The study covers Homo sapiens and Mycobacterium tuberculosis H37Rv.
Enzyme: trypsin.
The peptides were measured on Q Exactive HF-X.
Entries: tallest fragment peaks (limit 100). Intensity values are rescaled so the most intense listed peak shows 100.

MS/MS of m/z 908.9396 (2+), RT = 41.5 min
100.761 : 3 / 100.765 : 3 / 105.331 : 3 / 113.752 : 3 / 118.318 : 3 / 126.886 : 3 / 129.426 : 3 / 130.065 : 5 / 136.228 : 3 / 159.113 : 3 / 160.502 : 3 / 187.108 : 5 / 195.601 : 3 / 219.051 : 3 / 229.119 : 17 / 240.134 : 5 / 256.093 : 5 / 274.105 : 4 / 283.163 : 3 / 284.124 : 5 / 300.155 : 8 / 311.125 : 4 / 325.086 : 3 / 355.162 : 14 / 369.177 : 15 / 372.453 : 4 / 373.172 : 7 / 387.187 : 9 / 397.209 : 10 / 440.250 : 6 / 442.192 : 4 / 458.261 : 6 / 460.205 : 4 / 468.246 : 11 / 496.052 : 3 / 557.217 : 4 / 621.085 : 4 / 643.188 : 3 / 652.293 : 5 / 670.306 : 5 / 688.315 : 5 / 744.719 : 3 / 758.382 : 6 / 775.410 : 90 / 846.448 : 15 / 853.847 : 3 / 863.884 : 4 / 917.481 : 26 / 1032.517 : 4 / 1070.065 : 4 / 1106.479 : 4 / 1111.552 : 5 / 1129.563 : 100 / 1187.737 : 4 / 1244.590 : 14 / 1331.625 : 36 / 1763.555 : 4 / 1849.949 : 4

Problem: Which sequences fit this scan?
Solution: LDASVSDPDAAPPTFSAR
Confidence in the match: near certain, 99%

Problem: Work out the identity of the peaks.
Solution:
| m/z | ion |
|---|---|
| 775.410 | y7 |
| 846.448 | y8 |
| 917.481 | y9 |
| 1032.517 | y10 |
| 1129.563 | y11 |
| 1244.590 | y12 |
| 1331.625 | y13 |
| 229.119 | b2 |
| 300.155 | b3 |
| 387.187 | b4 |
| 688.315 | b7 |
| 758.382 | y7-NH3 |
| 1111.552 | y11-H2O |
| 369.177 | b4-H2O |
| 468.246 | b5-H2O |
| 670.306 | b7-H2O |
| 159.113 | internal SV-CO |
| 187.108 | internal SV |
| 240.134 | internal AAP |
| 256.093 | internal DAS-H2O |
| 274.105 | internal DAS |
| 284.124 | internal PDA |
| 355.162 | internal PDAA |
| 373.172 | internal DASV |

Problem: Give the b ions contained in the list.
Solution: b2, b3, b4 and b7.

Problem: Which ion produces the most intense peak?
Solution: Peak at m/z 1129.563, assigned y11: the last 11 residues (PDAAPPTFSAR), charge 1+.

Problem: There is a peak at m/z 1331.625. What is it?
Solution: m/z 1331.625 is assigned as y13, that is, the last 13 residues (SDPDAAPPTFSAR), charge 1+.